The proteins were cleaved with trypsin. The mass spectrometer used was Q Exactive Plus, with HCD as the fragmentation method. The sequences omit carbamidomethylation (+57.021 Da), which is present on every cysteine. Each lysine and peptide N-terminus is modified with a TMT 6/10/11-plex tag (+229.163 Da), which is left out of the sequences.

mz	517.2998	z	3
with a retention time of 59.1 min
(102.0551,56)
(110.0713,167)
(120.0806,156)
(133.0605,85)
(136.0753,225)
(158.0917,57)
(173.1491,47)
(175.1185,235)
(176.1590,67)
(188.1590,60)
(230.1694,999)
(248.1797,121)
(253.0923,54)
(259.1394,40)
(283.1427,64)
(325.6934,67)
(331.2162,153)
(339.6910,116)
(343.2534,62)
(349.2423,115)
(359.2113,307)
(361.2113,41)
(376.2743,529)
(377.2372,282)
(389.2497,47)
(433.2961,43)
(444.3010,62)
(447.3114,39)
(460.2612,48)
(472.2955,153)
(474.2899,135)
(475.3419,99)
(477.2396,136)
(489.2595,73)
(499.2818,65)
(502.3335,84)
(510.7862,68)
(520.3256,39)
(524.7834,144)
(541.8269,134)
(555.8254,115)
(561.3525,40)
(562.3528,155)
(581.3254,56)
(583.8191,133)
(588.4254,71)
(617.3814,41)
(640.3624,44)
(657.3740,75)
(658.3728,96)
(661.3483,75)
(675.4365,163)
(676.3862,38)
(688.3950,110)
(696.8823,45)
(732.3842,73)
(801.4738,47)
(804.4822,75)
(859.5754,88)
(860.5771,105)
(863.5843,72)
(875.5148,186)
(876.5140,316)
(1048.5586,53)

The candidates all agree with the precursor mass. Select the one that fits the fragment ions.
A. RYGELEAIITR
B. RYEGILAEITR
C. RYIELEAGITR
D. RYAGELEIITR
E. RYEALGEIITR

E, namely RYEALGEIITR.

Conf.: 99%
Fragment annotation:
  102.0551 imm E
  136.0753 imm Y
  158.0917 y1-NH3
  175.1185 y1
  230.1694 whole tag
  259.1394 y2-NH3
  339.6910 b3^2
  389.2497 y3
  460.2612 b6^2
  502.3335 y4
  524.7834 b7^2
  581.3254 b8^2
  661.3483 b3-NH3
  688.3950 y6
  732.3842 b4-NH3
  801.4738 y7
  1048.5586 b7